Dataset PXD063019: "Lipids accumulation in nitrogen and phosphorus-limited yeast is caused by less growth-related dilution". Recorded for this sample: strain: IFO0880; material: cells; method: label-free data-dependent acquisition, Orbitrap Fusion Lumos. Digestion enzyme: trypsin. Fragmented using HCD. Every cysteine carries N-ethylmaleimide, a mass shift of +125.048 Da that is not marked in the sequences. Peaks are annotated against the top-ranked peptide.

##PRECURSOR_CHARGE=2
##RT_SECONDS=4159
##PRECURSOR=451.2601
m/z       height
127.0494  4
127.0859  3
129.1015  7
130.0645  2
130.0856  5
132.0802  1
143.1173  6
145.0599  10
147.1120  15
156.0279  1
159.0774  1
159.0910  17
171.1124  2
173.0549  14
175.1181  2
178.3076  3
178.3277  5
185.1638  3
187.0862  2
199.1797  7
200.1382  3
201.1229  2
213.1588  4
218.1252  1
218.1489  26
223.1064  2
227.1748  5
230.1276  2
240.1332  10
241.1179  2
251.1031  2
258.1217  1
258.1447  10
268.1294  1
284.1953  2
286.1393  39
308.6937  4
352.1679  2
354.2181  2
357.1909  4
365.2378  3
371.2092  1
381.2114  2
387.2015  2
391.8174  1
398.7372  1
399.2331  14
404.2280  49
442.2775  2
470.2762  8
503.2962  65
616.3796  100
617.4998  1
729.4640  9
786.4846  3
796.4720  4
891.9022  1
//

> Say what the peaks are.
- 147.1120: y1
- 218.1489: y2
- 404.2280: y3
- 503.2962: y4
- 616.3796: y5
- 308.6937: y5 2+
- 729.4640: y6
- 365.2378: y6 2+
- 786.4846: y7
- 173.0549: b2
- 286.1393: b3
- 129.1015: y1-H2O
- 130.0856: y1-NH3
- 200.1382: y2-H2O
- 201.1229: y2-NH3
- 387.2015: y3-NH3
- 268.1294: b3-H2O
- 381.2114: b4-H2O
- 145.0599: a2
- 258.1447: a3
- 143.1173: GL-CO internal
- 171.1124: GL internal
- 185.1638: LV-CO internal
- 199.1797: LL-CO internal
- 213.1588: LV internal
- 227.1748: LL internal
- 230.1276: WA-CO internal
- 258.1217: WA internal
- 284.1953: GLL internal
- 357.1909: VWA internal
- 470.2762: LVWA internal
- 159.0910: Imm-W

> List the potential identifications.
DGLLVWAK
Reliability: secure

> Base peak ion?
The m/z 616.3796 peak is y5, meaning the last 5 residues (LVWAK), charge 1+.